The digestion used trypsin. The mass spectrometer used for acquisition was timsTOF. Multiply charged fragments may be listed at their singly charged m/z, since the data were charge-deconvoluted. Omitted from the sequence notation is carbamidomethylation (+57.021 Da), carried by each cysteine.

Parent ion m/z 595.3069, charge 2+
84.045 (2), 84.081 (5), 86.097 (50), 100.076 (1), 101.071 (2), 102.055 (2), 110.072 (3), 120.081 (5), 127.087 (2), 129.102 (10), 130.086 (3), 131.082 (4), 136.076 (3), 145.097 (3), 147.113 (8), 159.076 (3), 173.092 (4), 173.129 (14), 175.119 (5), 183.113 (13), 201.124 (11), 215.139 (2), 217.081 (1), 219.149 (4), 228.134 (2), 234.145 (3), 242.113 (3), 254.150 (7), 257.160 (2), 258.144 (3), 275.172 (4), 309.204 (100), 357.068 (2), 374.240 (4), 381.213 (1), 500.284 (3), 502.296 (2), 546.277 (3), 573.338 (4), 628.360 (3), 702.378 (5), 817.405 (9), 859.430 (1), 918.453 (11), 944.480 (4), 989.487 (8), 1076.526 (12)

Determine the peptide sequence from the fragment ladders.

Precursor: m/z 595.3069; charge: 2+; neutral mass: 1188.599 Da.

Here is the y series, read from the C-terminus and starting from water plus a proton (19.018):
y1 147.113: +128.095 = K
y2 275.172: +128.059 = Q
y3 374.240: +99.068 = V
y4 502.296: +128.056 = Q
y5 573.338: +71.042 = A
y6 702.378: +129.040 = E
y7 817.405: +115.027 = D
y8 918.453: +101.048 = T
y9 989.487: +71.034 = A
y10 1076.526: +87.039 = S
The whole peptide (MH+) lies 113.08 above the last y ion, matching L/I

The peptide ISATDEAQVQK is the match, with a theoretical mass of 1188.599 Da. These steps cannot tell L from I.

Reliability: firm, 99%
Peaks accounted for: 84.05 immonium E-H2O, 84.08 immonium K-NH3, 86.10 immonium L/I, 101.07 immonium Q, 102.06 immonium E, 129.10 y1-H2O, 130.09 y1-NH3, 131.08 internal-SA-CO, 145.10 internal-AT-CO, 147.11 y1, 159.08 internal-SA, 173.09 internal-AT, 173.13 a2, 183.11 b2-H2O, 201.12 b2, 217.08 internal-TD, 228.13 internal-QV, 254.15 b3-H2O, 257.16 y2-H2O, 258.14 y2-NH3, 275.17 y2, 374.24 y3, 502.30 y4, 573.34 y5, 702.38 y6, 817.41 y7, 918.45 y8, 989.49 y9, 1076.53 y10